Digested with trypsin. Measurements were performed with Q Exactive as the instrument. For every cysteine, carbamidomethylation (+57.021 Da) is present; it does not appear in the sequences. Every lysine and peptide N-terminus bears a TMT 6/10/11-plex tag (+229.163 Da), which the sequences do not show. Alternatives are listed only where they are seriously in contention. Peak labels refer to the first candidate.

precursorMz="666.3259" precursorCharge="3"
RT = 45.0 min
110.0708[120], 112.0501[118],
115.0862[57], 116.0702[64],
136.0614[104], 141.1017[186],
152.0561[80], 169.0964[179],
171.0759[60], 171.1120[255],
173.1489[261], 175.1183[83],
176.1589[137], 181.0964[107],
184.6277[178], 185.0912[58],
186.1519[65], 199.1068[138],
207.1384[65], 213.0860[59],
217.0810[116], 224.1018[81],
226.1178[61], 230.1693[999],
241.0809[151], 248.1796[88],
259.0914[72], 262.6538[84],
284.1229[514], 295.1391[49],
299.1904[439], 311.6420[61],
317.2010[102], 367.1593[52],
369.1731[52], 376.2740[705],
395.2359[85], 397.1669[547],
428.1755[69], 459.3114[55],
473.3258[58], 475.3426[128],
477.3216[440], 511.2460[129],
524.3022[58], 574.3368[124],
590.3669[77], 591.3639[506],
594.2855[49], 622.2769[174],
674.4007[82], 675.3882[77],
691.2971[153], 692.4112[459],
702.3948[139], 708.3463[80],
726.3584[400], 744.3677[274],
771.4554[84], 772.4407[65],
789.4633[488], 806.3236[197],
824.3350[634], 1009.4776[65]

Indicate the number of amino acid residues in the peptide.
14 amino acid residues.

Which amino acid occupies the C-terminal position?
Lysine, written K.

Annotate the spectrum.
[(141.1017, "internal-PA-CO"), (169.0964, "internal-PA"), (171.1120, "internal-TP-CO"), (181.0964, "internal-TP-H2O"), (185.0912, "internal-DP-CO"), (199.1068, "internal-TP"), (213.0860, "internal-DP"), (217.0810, "internal-DT"), (226.1178, "internal-PQ"), (230.1693, "cleaved tag"), (284.1229, "internal-DPA"), (369.1731, "a1"), (376.2740, "y1"), (395.2359, "y5^2+"), (397.1669, "b1"), (428.1755, "internal-PQSD"), (459.3114, "y2-H2O"), (477.3216, "y2"), (524.3022, "b3-H3PO4"), (574.3368, "y3-NH3"), (591.3639, "y3"), (594.2855, "a3"), (622.2769, "b3"), (674.4007, "y4-H2O"), (675.3882, "y4-NH3"), (691.2971, "b4-H2O"), (692.4112, "y4"), (726.3584, "b5-H3PO4"), (771.4554, "y5-H2O"), (772.4407, "y5-NH3"), (789.4633, "y5"), (806.3236, "b5-H2O"), (824.3350, "b5"), (1009.4776, "b8-H3PO4")]

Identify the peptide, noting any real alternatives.
  S(ph)PQSDPADTPTNTK (near certain)

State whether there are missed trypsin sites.
Missed sites: 0.

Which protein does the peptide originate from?
Proliferation marker protein Ki-67 (MKI67, P46013), residues 1861 to 1874.

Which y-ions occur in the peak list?
y1, y2, y3, y4 and y5.

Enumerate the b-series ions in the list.
b1, b3 and b5.